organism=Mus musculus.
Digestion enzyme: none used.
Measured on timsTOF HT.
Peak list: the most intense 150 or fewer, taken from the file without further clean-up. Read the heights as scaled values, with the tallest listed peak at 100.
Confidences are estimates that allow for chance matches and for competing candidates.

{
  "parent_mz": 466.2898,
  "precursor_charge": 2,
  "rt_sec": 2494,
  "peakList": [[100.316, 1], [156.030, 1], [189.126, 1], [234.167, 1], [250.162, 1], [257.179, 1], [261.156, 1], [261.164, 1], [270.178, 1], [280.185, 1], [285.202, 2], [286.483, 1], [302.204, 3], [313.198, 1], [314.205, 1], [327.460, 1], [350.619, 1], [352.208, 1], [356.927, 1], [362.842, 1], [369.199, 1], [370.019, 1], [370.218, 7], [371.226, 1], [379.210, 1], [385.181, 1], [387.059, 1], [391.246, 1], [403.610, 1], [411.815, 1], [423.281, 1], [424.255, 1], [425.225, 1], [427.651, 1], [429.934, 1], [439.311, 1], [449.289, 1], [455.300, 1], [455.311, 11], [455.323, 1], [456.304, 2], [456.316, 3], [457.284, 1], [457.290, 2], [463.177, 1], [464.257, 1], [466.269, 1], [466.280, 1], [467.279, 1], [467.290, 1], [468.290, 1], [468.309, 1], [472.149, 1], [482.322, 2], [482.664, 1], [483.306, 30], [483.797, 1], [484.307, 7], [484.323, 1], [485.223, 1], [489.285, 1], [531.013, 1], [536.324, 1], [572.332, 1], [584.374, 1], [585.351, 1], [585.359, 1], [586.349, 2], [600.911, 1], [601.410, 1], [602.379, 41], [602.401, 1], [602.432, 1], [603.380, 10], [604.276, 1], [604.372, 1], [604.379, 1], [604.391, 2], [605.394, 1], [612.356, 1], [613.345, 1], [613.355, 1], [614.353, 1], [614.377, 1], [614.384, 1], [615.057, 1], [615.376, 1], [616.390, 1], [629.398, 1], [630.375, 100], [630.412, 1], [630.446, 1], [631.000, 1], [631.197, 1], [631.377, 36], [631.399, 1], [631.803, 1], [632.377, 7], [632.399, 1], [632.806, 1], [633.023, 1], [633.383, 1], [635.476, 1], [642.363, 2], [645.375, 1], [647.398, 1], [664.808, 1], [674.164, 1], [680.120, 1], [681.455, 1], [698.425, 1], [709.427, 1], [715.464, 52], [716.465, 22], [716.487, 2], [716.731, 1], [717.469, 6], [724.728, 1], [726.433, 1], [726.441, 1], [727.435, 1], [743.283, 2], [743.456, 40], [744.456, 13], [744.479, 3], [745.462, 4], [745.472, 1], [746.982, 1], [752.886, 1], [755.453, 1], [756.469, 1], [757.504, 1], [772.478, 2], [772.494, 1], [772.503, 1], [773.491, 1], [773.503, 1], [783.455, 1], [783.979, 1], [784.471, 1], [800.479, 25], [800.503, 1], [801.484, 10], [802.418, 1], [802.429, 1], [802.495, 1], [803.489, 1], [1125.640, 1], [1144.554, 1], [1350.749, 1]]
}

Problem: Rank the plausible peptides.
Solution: RGVGLFIGI
Certainty: secure

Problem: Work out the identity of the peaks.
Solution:
m/z 189.13: y2
m/z 302.20: y3
m/z 313.20: b3
m/z 370.22: b4
m/z 483.31: b5
m/z 630.38: b6
m/z 743.46: b7
m/z 800.48: b8
m/z 352.21: b4-H2O
m/z 612.36: b6-H2O
m/z 613.35: b6-NH3
m/z 726.43: b7-NH3
m/z 783.46: b8-NH3
m/z 285.20: a3
m/z 455.31: a5
m/z 602.38: a6
m/z 715.46: a7
m/z 457.29: precursor-H2O^2
m/z 456.32: a5 iso1
m/z 484.31: b5 iso1
m/z 603.38: a6 iso1
m/z 604.38: a6 iso2
m/z 614.35: b6-NH3 iso1
m/z 716.47: a7 iso1
m/z 717.47: a7 iso2
m/z 744.46: b7 iso1
m/z 745.46: b7 iso2
m/z 801.48: b8 iso1

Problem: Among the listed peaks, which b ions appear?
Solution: b3, b4, b5, b6, b7 and b8.